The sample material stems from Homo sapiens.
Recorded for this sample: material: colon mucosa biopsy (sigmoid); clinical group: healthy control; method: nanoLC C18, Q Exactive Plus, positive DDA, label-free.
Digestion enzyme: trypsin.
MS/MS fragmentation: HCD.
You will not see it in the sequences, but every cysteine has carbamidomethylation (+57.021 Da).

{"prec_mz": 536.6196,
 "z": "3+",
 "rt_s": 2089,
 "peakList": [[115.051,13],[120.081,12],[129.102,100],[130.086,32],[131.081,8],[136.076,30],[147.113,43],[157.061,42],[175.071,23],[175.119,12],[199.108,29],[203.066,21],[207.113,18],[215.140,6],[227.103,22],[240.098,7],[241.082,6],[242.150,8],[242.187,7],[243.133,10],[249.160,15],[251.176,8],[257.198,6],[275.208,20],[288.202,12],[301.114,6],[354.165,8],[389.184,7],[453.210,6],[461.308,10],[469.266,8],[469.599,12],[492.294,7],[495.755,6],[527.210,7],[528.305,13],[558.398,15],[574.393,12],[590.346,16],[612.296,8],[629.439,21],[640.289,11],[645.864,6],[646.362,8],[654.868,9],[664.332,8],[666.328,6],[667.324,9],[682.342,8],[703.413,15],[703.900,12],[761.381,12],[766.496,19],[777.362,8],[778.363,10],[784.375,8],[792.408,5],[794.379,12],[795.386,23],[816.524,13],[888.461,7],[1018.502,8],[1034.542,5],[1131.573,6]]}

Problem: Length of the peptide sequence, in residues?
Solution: Residue count: 15.

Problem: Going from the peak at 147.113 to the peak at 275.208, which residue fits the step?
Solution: The spacing of 128.095 matches lysine (K), whose residue mass is 128.095.

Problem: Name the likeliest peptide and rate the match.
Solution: SDPEGENIHAGLLKK
Assignment confidence: 99%

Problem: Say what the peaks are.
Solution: y1-H2O 129.10, y1-NH3 130.09, y1 147.11, a2 175.07, b2 203.07, AGL internal 242.15, y2-H2O 257.20, y2 275.21, GEN internal 301.11, y13+++ 469.27, y13+++ isotope 469.60, PEGEN internal 527.21, y5 558.40, y11++ 590.35, y6 629.44, PEGENI internal 640.29, y12-H2O++ 645.86, y12-H2O++ isotope 646.36, y12++ 654.87, b13++ 667.32, y7 766.50